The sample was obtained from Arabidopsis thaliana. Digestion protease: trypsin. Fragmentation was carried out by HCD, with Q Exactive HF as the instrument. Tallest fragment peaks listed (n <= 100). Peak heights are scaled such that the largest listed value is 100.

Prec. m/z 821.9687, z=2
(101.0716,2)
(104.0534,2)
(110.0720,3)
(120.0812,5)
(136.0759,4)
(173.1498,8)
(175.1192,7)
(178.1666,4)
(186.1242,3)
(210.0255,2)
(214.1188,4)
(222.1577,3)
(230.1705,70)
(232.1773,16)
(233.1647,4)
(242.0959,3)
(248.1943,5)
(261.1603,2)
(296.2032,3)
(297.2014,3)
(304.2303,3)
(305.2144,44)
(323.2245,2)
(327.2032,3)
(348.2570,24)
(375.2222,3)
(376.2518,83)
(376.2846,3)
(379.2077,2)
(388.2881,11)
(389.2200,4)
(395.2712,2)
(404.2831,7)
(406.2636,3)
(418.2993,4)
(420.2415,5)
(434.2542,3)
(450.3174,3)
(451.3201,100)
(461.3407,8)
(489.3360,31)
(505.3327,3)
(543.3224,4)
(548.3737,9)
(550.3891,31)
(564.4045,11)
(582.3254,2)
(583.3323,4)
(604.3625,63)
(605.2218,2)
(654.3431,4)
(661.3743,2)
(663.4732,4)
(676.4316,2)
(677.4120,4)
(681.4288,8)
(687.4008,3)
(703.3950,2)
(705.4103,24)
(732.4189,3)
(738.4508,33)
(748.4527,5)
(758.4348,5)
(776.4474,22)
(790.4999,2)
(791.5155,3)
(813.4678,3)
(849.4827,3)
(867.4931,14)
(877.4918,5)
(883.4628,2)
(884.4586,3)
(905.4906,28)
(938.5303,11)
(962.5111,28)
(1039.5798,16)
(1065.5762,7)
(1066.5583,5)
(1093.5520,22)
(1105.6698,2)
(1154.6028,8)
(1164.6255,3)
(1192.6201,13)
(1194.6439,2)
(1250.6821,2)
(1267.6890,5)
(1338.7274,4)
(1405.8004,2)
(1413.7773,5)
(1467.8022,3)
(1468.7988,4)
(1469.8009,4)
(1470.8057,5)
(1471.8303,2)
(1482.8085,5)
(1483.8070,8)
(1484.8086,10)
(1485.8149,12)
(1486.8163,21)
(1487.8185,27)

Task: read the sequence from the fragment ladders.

The precursor, m/z 821.9687 with charge state 2+, has neutral mass 1641.923 Da.

Take water plus a proton (19.018) as the start and read the y series from the C-terminus:
y1 451.3201: +432.3023 = K(+304.21)
y2 550.3891: +99.0690 = V
y3 681.4288: +131.0397 = M
y4 738.4508: +57.0220 = G
y5 867.4931: +129.0423 = E
y6 938.5303: +71.0372 = A
y7 1039.5798: +101.0495 = T
y8 1154.6028: +115.0230 = D
y9 1267.6890: +113.0862 = L/I
From the last y ion to the intact peptide (MH+): 375.24 = A with the terminal +304.21

b ions, from the N-terminus, starting at a proton (1.007):
b1 376.2518: +375.2445 = A with the terminal +304.21
b2 489.3360: +113.0842 = L/I
b3 604.3625: +115.0265 = D
b4 705.4103: +101.0478 = T
b5 776.4474: +71.0371 = A
b6 905.4906: +129.0432 = E
b7 962.5111: +57.0205 = G
b8 1093.5520: +131.0409 = M
b9 1192.6201: +99.0681 = V
Remaining mass between the last b ion and MH+ - H2O: 432.30 = K(+304.21)

[TMTpro]-AIDTAEGMVK[TMTpro], calculated mass 1641.926 Da, is the peptide that was matched. Telling L from I takes more than these masses.

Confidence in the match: 99%
Ion assignments: y(1) (451.32), y(2) (550.39), y(3) (681.43), y(4) (738.45), y(5) (867.49), y(5)++ (434.25), y(6) (938.53), y(7) (1039.58), y(8) (1154.60), y(9) (1267.69), b(1) (376.25), b(2) (489.34), b(3) (604.36), b(4) (705.41), b(5) (776.45), b(6) (905.49), b(7) (962.51), b(8) (1093.55), b(9) (1192.62), y(5)-H2O (849.48), b(4)-H2O (687.40), b(5)-H2O (758.43), a(1) (348.26), a(2) (461.34), a(4) (677.41), a(5) (748.45), a(6) (877.49), a(9) (1164.63), immonium M (104.05), whole tag (305.21)